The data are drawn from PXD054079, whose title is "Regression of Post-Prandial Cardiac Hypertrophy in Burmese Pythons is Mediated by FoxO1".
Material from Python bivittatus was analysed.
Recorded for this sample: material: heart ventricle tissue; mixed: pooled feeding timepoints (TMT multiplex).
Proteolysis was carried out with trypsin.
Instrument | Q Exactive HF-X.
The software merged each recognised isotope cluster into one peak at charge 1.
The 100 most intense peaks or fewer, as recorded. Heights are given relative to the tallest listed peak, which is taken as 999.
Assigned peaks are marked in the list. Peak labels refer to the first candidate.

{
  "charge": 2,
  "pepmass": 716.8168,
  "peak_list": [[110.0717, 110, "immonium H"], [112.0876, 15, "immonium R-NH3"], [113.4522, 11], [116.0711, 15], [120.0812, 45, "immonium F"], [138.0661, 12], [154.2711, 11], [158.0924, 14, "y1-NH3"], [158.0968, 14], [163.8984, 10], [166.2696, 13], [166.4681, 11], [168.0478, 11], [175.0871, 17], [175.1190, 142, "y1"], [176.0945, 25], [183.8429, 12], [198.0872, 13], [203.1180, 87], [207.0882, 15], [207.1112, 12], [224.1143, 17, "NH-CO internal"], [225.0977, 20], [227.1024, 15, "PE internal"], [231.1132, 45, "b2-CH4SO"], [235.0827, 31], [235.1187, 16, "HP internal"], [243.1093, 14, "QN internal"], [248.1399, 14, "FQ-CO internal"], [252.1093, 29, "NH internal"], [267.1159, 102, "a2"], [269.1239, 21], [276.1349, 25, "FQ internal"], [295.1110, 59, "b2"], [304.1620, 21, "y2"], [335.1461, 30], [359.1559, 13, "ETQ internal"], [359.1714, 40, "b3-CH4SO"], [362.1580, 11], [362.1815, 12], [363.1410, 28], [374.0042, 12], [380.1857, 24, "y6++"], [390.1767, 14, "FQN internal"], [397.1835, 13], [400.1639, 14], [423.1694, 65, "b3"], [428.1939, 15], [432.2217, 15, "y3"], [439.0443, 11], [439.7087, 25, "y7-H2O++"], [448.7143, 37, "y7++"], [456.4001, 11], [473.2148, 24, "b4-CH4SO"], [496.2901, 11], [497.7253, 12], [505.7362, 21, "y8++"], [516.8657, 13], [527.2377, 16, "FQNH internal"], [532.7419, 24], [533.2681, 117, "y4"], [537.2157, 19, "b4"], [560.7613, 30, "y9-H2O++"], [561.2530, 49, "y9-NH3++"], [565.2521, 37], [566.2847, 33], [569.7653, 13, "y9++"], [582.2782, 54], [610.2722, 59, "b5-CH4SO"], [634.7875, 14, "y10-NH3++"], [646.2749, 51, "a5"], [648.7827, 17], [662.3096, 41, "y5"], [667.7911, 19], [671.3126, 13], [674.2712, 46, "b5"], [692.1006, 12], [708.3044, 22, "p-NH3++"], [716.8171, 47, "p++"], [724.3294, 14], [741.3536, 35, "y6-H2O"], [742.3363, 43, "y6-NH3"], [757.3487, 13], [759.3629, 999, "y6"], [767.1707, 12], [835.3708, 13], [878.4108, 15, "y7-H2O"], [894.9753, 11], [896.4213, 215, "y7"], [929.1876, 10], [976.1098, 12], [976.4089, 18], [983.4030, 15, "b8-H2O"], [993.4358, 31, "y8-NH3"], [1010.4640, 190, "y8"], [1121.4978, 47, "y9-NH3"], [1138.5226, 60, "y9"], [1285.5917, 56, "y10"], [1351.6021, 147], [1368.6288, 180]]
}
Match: M[+15.9949]FQNHPETQER
Probability: 99%
Modified residues: oxidation on M1
Molecular formula: C59H89N19O21S
Explained intensity: 73%
Protein match: Myoglobin (MB, A0A9F2N9H4)
Location: 33-43
Taxon: Python bivittatus
Residues whose order the peaks leave open: none